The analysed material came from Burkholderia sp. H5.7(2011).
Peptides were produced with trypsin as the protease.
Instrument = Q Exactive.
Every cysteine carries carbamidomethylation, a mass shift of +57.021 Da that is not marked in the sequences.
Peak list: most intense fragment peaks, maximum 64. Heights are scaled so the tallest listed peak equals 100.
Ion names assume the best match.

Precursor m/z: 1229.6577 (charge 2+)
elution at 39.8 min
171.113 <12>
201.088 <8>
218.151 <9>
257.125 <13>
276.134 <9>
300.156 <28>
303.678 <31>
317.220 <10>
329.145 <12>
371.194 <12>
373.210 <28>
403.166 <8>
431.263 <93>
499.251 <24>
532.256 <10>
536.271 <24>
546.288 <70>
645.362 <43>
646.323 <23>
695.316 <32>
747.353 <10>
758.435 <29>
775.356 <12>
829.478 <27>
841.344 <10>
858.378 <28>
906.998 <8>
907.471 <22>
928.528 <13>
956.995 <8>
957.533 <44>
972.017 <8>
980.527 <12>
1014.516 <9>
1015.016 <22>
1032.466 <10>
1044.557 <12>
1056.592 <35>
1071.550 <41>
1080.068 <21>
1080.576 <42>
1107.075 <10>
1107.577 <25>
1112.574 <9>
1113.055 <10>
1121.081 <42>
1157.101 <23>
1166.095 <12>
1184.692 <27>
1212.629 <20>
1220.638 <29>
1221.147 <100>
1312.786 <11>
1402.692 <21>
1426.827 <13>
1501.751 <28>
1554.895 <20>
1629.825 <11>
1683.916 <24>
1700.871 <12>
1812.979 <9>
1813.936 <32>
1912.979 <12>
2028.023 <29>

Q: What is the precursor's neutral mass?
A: Taking the proton mass 1.00728 off the m/z and then multiplying by 2 gives 2457.301 Da.

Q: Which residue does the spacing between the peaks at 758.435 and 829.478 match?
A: The difference is 71.043, which corresponds to alanine (A), residue mass 71.037.

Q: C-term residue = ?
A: Lysine (K)

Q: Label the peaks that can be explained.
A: 171.113 (b2); 201.088 (internal AE); 218.151 (y2); 276.134 (internal QF); 300.156 (b3); 317.220 (y3); 329.145 (internal EAQ); 371.194 (b4); 431.263 (y4); 499.251 (b5); 546.288 (y5); 645.362 (y6); 646.323 (b6); 758.435 (y7); 775.356 (b7); 829.478 (y8); 906.998 (y16++); 907.471 (b16++); 956.995 (b17++); 957.533 (y9); 972.017 (y17-NH3++); 980.527 (y17++); 1014.516 (b18++); 1015.016 (b18++ M+1); 1032.466 (b9); 1044.557 (y18++); 1056.592 (y10); 1071.550 (b19++); 1080.068 (y19++); 1080.576 (y19++ M+1); 1112.574 (b20-NH3++); 1121.081 (b20++); 1184.692 (y11); 1220.638 (p-H2O++); 1221.147 (p-NH3++); 1312.786 (y12); 1402.692 (b12); 1426.827 (y13); 1501.751 (b13); 1554.895 (y14); 1629.825 (b14); 1683.916 (y15); 1700.871 (b15); 1812.979 (y16); 1813.936 (b16); 1912.979 (b17); 2028.023 (b18)

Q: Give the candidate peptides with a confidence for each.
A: VAEAQFEEQNKKVQALVDNVAK, probability 0.99

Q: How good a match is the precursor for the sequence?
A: The computed m/z is 1229.6505; the error is therefore +5.9 ppm.

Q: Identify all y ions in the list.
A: y2, y3, y4, y5, y6, y7, y8, y9, y10, y11, y12, y13, y14, y15, y16, y17, y18 and y19.